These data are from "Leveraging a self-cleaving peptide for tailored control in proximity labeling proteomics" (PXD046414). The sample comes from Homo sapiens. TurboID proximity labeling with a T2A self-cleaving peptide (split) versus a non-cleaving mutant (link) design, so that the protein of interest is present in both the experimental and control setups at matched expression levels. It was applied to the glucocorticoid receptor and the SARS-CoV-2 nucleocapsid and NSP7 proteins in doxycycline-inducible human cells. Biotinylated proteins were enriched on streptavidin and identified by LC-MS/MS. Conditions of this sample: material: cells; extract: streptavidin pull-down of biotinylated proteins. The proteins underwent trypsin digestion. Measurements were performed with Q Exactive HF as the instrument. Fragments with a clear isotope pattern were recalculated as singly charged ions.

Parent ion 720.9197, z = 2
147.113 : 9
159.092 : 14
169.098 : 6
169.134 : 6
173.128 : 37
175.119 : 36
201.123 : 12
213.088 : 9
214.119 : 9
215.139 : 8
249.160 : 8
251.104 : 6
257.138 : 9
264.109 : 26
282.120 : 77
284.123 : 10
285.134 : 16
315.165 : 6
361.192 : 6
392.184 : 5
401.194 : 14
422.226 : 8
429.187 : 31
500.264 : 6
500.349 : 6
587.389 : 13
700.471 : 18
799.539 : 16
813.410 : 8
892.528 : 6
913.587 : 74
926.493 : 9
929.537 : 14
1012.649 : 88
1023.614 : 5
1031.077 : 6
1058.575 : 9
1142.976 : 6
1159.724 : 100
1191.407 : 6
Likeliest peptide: SGHFVNVLSILVR, 99%
Molecular formula: C66H109N19O17
Monoisotopic mass: 1439.8249 Da
Error: -0.0 ppm
Share of listed intensity explained: 77%
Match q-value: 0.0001
Assigned peaks: internal LS-CO (173.128) | y1+ (175.119) | internal LS (201.123) | internal VN (214.119) | internal HF-CO (257.138) | b3-H2O+ (264.109) | b3+ (282.120) | internal HF (285.134) | a4+ (401.194) | b4+ (429.187) | y4+ (500.349) | y5+ (587.389) | y6+ (700.471) | y7+ (799.539) | y8+ (913.587) | y9+ (1012.649) | y10+ (1159.724)